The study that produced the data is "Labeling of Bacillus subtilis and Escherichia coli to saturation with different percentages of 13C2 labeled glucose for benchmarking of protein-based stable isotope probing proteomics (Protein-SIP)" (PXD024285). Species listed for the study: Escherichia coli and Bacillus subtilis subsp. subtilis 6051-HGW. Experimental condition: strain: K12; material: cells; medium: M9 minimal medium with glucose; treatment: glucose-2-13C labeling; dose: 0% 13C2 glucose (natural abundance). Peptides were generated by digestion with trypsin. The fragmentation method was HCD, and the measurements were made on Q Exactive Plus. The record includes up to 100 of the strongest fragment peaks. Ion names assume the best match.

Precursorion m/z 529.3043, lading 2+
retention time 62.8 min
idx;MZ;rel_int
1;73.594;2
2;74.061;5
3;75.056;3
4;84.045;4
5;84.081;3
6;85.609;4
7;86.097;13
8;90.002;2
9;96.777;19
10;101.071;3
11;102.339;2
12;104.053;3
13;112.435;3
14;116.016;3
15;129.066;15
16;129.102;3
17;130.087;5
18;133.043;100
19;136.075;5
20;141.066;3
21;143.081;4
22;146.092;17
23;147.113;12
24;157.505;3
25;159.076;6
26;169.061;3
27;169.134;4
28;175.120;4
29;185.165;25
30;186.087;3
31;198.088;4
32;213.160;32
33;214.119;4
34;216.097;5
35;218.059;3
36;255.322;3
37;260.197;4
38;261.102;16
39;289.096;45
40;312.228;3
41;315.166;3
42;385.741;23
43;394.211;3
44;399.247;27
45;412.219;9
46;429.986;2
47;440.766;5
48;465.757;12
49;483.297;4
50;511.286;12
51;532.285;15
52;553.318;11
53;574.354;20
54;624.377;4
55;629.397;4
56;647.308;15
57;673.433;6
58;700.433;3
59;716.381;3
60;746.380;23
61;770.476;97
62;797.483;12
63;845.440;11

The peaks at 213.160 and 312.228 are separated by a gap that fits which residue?
A difference of 99.068 is observed; it matches valine (V), residue mass 99.068.

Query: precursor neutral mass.
1056.594 Da, i.e. (m/z − 1.00728) × 2.

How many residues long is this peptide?
A total of 11 residues.

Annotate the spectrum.
y1 175.120
y6 532.285
y7 647.308
y8 746.380
y9 845.440
b2 213.160
b3 312.228
a2 185.165
imm L/I 86.097

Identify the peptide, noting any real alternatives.
VLVVDGGGSVR
Confidence: 0.99

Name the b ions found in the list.
b2 and b3.

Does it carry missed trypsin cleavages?
None.